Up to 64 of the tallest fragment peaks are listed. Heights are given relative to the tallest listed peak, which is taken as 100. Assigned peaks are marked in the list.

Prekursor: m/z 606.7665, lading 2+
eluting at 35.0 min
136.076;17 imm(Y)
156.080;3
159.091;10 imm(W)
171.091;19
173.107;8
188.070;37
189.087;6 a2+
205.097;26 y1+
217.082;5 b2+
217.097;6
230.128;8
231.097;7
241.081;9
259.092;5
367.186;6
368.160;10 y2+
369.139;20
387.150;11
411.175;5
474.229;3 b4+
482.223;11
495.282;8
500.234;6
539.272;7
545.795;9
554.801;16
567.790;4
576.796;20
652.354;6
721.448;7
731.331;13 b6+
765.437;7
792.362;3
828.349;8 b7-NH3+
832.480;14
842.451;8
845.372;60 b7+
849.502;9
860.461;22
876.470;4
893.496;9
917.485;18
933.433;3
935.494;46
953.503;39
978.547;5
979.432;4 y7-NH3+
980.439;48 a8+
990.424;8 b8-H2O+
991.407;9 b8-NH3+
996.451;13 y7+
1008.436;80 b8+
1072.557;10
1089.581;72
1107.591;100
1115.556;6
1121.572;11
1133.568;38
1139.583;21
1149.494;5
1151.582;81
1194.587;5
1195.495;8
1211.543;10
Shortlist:
1) SETRQENYW 99%
Chemical formula: C52H73N15O19
Monoisotopic mass: 1211.5207 Da
Precursor error: -1.9 ppm
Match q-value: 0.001
Protein's organism: Homo sapiens
Residues the ladder does not order: S1-E2, T3-R4, Q5-E6

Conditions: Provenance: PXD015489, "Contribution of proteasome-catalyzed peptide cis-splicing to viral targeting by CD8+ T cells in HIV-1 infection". The analysed material came from Homo sapiens. Experimental condition: strain: C8166; material: T cell line cells; treatment: HIV-1 IIIB infection; extract: HLA class I-bound peptides (W6/32 immunoprecipitation). There was no protease digestion in this experiment. The spectra were recorded on Orbitrap Fusion Lumos.